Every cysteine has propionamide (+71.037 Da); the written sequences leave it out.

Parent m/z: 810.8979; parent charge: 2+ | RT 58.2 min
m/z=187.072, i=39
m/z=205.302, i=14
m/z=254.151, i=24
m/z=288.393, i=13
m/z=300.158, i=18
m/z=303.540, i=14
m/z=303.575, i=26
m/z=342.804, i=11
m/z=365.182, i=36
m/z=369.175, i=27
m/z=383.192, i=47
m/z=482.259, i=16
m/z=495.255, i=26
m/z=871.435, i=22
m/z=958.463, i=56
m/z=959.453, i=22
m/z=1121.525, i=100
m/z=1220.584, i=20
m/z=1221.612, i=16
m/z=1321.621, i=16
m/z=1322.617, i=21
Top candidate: EGITVYSTQFGGYAK
Match probability: 0.99
Mods: none | Molecular formula: C74H109N17O24 | Error: -1.2 ppm | Intensity explained: 65% | Bond coverage: 7 of 14 | Observed mass: 1619.781 Da
Identified fragments: 187.07 [b(2)], 300.16 [b(3)], 383.19 [b(4)-18], 482.26 [b(5)-18], 495.26 [y(5)], 871.44 [y(8)], 958.46 [y(9)], 1121.53 [y(10)], 1220.58 [y(11)], 1321.62 [y(12)], 1322.62 [y(12) isotope]

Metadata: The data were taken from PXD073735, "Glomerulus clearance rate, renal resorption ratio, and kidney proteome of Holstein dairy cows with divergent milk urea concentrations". In terms of species, the sample is from Bos taurus. Experimental condition: strain: German Holstein; material: kidney cortex and medulla; medium: total mixed ration, 15% crude protein. Digestion was done with trypsin. Mass spectrometer: Q Exactive HF.